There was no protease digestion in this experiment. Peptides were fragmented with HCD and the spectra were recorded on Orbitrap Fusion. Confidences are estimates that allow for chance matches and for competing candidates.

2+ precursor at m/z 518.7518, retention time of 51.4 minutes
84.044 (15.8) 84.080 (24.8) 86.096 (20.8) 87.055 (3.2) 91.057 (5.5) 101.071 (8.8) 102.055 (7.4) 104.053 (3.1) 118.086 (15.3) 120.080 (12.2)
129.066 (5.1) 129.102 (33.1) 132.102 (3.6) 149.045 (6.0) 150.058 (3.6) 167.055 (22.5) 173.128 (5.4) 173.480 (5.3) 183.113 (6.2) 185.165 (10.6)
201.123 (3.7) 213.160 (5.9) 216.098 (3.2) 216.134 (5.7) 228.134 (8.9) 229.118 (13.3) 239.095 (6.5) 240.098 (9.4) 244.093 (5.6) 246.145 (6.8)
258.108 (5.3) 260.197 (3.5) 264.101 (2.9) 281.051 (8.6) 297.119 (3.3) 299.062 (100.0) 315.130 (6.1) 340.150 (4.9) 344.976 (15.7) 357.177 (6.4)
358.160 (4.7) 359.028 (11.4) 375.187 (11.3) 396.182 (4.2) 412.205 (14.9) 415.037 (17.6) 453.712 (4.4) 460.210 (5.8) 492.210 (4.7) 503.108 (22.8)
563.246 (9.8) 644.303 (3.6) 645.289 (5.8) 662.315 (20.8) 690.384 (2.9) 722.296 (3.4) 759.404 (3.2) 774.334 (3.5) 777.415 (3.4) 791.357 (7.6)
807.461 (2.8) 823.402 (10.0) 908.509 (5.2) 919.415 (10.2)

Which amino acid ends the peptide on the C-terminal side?
Valine, symbol V.

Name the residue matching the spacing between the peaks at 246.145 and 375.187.
Delta = 129.042; match: glutamate (E) (residue mass 129.043).

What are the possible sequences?
- FTNEAVEQV, probability 99%

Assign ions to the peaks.
84.044	imm. E-H2O
87.055	imm. N
101.071	imm. Q
102.055	imm. E
118.086	y1
120.080	imm. F
228.134	y2-H2O
229.118	y2-NH3
246.145	y2
297.119	int NEA-H2O
315.130	int NEA
357.177	y3-H2O
358.160	y3-NH3
375.187	y3
492.210	b4
563.246	b5
644.303	b6-H2O
645.289	b6-NH3
662.315	b6
774.334	b7-NH3
791.357	b7
919.415	b8

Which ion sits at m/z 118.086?
m/z 118.086 represents y1, namely the last residue (V), charge 1+.